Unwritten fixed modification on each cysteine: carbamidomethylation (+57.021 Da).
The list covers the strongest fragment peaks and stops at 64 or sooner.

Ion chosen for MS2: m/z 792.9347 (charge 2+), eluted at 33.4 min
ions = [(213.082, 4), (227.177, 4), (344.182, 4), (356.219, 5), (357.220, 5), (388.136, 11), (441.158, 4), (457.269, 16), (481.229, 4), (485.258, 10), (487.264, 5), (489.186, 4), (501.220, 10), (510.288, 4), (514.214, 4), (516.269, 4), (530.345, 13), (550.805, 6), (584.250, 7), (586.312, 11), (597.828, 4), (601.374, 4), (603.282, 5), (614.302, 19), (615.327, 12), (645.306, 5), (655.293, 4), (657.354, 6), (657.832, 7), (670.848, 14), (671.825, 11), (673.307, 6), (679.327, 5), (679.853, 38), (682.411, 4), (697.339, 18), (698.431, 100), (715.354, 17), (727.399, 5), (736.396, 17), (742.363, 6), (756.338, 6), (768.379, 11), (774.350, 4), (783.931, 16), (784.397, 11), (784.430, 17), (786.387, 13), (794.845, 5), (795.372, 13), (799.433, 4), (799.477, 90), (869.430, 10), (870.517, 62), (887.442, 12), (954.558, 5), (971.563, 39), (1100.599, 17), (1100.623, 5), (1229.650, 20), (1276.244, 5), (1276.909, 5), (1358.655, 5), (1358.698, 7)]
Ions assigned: y4 = 530.345 | y5 = 601.374 | y6 = 698.431 | y7 = 799.477 | y8 = 870.517 | y9 = 971.563 | y10 = 1100.599 | y10²⁺ = 550.805 | y11 = 1229.650 | y11²⁺ = 615.327 | y12 = 1358.698 | y12²⁺ = 679.853 | y13²⁺ = 736.396 | b2 = 227.177 | b3 = 356.219 | b4 = 485.258 | b5 = 614.302 | b6 = 715.354 | b7 = 786.387 | b8 = 887.442 | y12-H2O²⁺ = 670.848 | y13-H2O²⁺ = 727.399 | b6-H2O = 697.339 | b7-H2O = 768.379 | b8-H2O = 869.430 | a4 = 457.269 | a5 = 586.312 | precursor-H2O²⁺ = 783.931 | precursor-NH3²⁺ = 784.430 | internal EEE = 388.136 | internal EEET = 489.186 | internal LEEE = 501.220
Proposed peptides:
1) LLEEETATPANLKR, probability 0.99
Chemical formula: C68H117N19O24
Intensity explained: 78%
Bond coverage: 10 of 13
Neutral mass: 1583.855 Da
Stretches of unproven order: N11-R14

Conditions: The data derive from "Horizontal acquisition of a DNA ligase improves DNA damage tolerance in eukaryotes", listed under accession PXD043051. The specimen is from Adineta vaga. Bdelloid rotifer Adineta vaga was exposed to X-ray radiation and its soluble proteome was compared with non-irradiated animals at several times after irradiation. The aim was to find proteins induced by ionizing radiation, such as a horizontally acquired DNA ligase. The protease used was trypsin. Instrument for these spectra: timsTOF Pro.